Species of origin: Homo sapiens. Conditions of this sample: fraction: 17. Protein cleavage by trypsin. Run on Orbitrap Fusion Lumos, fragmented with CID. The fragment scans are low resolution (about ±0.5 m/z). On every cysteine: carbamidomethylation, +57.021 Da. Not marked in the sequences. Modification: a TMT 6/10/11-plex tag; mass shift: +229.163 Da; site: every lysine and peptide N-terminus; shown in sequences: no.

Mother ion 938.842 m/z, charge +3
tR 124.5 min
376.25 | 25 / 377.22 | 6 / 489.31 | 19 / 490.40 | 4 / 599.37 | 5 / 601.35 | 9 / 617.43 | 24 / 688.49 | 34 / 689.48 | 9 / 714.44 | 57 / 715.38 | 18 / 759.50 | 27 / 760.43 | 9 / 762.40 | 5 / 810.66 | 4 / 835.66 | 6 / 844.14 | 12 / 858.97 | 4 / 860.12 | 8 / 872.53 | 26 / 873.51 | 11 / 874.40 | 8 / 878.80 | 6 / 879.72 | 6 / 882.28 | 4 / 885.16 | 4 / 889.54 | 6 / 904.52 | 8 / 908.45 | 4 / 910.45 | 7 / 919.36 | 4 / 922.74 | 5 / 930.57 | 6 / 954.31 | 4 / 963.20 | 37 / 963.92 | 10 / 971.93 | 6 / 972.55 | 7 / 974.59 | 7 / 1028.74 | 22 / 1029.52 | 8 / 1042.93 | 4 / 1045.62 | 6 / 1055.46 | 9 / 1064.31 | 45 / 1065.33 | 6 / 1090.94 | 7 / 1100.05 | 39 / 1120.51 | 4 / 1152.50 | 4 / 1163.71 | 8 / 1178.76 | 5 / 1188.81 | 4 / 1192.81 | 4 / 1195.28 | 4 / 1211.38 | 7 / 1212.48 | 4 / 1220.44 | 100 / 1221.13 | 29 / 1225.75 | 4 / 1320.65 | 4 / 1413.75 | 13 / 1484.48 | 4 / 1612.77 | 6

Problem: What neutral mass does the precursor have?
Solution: From (m/z − 1.00728) × 3 we get 2813.504 Da.

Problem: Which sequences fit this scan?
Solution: AQTALPYAM(+15.99)NSEFSSVLAAQLK (almost certain, 99%)

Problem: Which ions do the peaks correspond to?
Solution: 376.25 y1, 489.31 y2, 617.43 y3, 688.49 y4, 759.50 y5, 872.53 y6, 601.35 b4, 714.44 b5, 974.59 b7, 1045.62 b8, 835.66 b13 2+, 971.93 b16 2+, 1028.74 b17 2+, 1064.31 b18 2+, 1100.05 b19 2+, 1163.71 b20 2+, 1220.44 b21 2+, 599.37 y3-H2O, 963.20 b16-H2O 2+, 1055.46 b18-H2O 2+ or b18-NH3 2+, 377.22 y1 iso1, 490.40 y2 iso1, 689.48 y4 iso1, 715.38 b5 iso1, 760.43 y5 iso1, 873.51 y6 iso1